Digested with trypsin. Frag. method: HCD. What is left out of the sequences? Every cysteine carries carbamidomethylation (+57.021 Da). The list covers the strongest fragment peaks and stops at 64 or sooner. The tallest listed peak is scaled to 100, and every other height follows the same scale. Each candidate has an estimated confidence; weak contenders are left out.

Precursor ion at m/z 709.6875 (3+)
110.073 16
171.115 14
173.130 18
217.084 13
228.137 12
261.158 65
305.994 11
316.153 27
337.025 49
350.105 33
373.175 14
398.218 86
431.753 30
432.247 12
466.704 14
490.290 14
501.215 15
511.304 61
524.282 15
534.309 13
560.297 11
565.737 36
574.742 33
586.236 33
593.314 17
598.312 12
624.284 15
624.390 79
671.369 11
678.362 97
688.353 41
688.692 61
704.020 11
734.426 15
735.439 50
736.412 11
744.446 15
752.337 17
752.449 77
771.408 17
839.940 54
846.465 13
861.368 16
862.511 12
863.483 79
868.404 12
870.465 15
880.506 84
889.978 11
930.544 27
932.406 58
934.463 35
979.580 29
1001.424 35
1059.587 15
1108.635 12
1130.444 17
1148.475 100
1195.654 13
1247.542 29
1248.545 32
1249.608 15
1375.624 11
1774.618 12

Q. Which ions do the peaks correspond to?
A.
- y2+, 261.158
- y3+, 398.218
- y4+, 511.304
- y5+, 624.390
- y6+, 752.449
- y7+, 880.506
- y8+, 979.580
- y8++, 490.290
- y9+, 1108.635
- y10+, 1195.654
- y13++, 771.408
- y14++, 839.940
- b3+, 350.105
- b5+, 586.236
- b7+, 861.368
- b8+, 932.406
- b8++, 466.704
- b10+, 1148.475
- b10++, 574.742
- b11+, 1247.542
- b11++, 624.284
- b12+, 1375.624
- b13++, 752.337
- y7-NH3+, 863.483
- y7-NH3++, 432.247
- b8-CH4SO+, 868.404
- b9-H2O+, 1001.424
- b9-H2O++, 501.215
- b10-H2O++, 565.737
- prec-CH4SO+++, 688.353
- prec-NH3+++, 704.020
- internal SE, 217.084
- internal VQ, 228.137
- internal SEV, 316.153
- H immonium, 110.073
- prec-CH4SO+++ M+1, 688.692
- b11+ M+1, 1248.545

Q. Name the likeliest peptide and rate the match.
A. SDM[Oxidation]VHFQASEVQQLLHNK
Conf.: almost certain
Lower-ranked matches: none